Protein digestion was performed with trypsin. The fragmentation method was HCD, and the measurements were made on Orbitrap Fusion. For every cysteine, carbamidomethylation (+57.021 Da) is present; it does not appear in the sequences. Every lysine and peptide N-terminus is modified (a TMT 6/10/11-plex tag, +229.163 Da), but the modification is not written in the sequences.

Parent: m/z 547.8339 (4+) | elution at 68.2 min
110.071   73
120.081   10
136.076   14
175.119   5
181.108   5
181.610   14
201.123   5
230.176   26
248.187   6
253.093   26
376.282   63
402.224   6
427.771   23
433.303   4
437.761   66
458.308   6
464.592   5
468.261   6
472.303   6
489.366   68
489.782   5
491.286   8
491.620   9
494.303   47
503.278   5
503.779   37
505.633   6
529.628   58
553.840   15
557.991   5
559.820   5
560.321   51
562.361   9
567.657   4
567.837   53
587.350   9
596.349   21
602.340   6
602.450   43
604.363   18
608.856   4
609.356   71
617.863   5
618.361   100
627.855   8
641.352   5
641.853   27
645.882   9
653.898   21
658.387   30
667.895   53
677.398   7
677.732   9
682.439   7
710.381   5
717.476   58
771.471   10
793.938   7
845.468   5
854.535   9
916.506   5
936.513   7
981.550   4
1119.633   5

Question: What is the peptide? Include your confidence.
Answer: GDKDIFTVHDILK, confident

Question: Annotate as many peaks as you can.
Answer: imm H = 110.071; imm F = 120.081; int(TV) = 201.123; y1 = 376.282; b2 = 402.224; y5++ = 427.771; b4++ = 437.761; y2 = 489.366; b9+++ = 491.286; b9+++ iso1 = 491.620; b5++ = 494.303; b10+++ = 529.628; b6++ = 567.837; y3 = 602.450; b7-H2O++ = 609.356; b7++ = 618.361; b8++ = 667.895; y4 = 717.476; b10++ = 793.938; y5 = 854.535

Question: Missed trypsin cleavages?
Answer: The count is 1, after K3.

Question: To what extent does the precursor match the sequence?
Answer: Error in ppm: +8.8 (calculated m/z 547.8291).